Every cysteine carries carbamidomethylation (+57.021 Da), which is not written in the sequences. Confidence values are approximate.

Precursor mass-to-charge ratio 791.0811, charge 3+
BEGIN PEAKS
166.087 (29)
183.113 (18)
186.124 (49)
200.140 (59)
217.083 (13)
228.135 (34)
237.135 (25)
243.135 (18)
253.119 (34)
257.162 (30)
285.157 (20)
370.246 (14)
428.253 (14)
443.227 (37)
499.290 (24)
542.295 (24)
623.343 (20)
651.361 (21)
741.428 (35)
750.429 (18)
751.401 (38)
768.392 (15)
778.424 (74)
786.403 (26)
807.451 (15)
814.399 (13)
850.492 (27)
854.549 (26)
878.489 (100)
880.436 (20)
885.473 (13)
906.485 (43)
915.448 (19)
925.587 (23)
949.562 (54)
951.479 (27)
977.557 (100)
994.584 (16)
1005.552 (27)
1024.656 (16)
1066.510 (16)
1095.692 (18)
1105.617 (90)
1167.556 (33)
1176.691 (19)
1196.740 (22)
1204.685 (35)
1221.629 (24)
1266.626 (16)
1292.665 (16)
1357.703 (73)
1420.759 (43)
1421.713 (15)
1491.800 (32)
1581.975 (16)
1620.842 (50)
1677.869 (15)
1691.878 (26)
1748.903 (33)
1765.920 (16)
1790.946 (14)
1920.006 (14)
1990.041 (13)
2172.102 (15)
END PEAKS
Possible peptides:
  AKGADKAVHVQVTDAEAGKLESF (prob. 99%)
Theoretical neutral mass: 2370.2179 Da; Matched intensity: 62%; Backbone bonds with an ion: 16 of 22; Organism: Caenorhabditis elegans; Precursor neutral mass: 2370.221 Da; Order not shown by the fragments: A1-K2, A4-D5, K6-V8, K19-E21
Labelled peaks: y1 166.087, b2-NH3 183.113, internal-KG 186.124, b2 200.140, internal-TD 217.083, internal-VQ 228.135, internal-VH 237.135, internal-LE 243.135, y2 253.119, b3 257.162, internal-AGKL 370.246, internal-VQVT 428.253, b5 443.227, y5 623.343, b8 741.428, y7 751.401, a9 850.492, b9 878.489, a10 949.562, y9 951.479, b10 977.557, y10 1066.510, b11 1105.617, y11 1167.556, a12 1176.691, b12 1204.685, y12 1266.626, b14 1420.759, b15 1491.800, b16 1620.842, b17 1691.878, b18 1748.903, y21 2172.102

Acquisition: Taxon: Caenorhabditis elegans. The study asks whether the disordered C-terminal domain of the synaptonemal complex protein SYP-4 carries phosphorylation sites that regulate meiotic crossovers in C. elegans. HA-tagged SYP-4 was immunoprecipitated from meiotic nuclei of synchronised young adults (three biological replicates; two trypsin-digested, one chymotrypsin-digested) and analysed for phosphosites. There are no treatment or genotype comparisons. The sample: strain: syp-4::ha(ie29); gfp::cosa-1(meIs8); genotype: HA-tagged SYP-4, GFP-tagged COSA-1; material: meiotic nuclei from germline; time: young adult (48 hours after L1); medium: peptone-enriched nematode growth medium with E. coli OP50; treatment: bait: anti-HA antibody (SYP-4::HA); extract: anti-HA immunoprecipitation, in-gel digestion. The protease here was chymotrypsin.